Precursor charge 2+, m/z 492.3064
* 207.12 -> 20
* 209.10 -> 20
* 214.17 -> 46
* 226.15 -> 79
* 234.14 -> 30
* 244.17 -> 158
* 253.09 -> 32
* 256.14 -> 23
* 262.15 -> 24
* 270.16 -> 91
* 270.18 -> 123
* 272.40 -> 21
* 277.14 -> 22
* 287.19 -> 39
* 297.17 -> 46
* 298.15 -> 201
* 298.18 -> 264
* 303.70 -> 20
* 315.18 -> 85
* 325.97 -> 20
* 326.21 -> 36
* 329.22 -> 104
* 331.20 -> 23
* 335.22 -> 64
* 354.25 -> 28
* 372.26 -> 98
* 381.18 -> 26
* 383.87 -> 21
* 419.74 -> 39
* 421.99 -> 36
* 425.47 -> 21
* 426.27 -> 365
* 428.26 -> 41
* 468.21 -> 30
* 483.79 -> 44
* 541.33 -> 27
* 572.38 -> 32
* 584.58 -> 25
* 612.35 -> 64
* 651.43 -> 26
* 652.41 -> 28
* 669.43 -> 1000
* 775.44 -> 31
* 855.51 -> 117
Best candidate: KWPK(lac)KPK (favoured)
Observed mass: 982.598 Da
Peak annotations: 226.15 (y2-H2O); 244.17 (y2); 270.18 (PK(lac)-CO internal); 287.19 (a2); 297.17 (b2-H2O); 298.15 (b2-NH3); 298.18 (PK(lac) internal); 315.18 (b2); 329.22 (K(lac)K internal); 335.22 (y5^2); 354.25 (y3-H2O); 372.26 (y3); 419.74 (y6-NH3^2); 426.27 (PK(lac)K internal); 428.26 (y6^2); 483.79 (precursor-NH3^2); 572.38 (y4); 612.35 (b4); 669.43 (y5); 855.51 (y6)

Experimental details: Sample source (organism): Homo sapiens. The study asks whether the sirtuins SIRT1 and SIRT3 remove lysine lactylation (Kla) and which proteins they target. Proteins from wild-type, SIRT1 knockout and SIRT3 knockout HepG2 cells were digested, and lactylated or acetylated peptides were enriched with pan-specific antibodies and quantified. Experimental condition: strain: HepG2; material: cells; health: hepatoblastoma; genotype: SIRT1 knockout; extract: lysine lactylation peptide enrichment (pan anti-Kla). The protease here was trypsin. These are HCD spectra acquired on Q Exactive HF.